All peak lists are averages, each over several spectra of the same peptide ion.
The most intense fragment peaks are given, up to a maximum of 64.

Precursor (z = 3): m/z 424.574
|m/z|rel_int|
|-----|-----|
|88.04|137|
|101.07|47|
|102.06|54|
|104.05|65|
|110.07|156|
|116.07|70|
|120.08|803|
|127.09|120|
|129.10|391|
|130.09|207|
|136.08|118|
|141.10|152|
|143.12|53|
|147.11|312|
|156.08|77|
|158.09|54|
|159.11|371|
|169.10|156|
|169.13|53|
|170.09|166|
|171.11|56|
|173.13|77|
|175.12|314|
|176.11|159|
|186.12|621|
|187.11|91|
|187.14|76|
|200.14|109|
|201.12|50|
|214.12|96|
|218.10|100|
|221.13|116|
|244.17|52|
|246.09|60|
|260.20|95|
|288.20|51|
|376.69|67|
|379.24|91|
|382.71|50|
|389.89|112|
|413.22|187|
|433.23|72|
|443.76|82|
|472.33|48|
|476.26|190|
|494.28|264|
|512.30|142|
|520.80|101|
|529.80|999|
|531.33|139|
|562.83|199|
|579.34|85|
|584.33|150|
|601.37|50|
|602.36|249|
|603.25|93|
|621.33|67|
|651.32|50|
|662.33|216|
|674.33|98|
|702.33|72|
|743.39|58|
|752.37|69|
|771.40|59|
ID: NVATEREALLR (confidence 99%)
Molecular formula: C53H94N18O18
Theoretical neutral mass: 1270.6993 Da
Share of listed intensity explained: 30%
Backbone bonds with an ion: 9 of 10
Species: Escherichia coli
Annotated peaks: 102.06 = imm(E); 158.09 = y1-NH3; 175.12 = y1; 186.12 = a2; 214.12 = b2; 288.20 = y2; 379.24 = y6 2+; 443.76 = y7 2+; 472.33 = y4; 494.28 = y8 2+; 520.80 = y9-H2O 2+; 529.80 = y9 2+; 579.34 = y10 2+; 601.37 = y5

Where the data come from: The sample analysed here came from Escherichia coli. Fragmentation mode: HCD.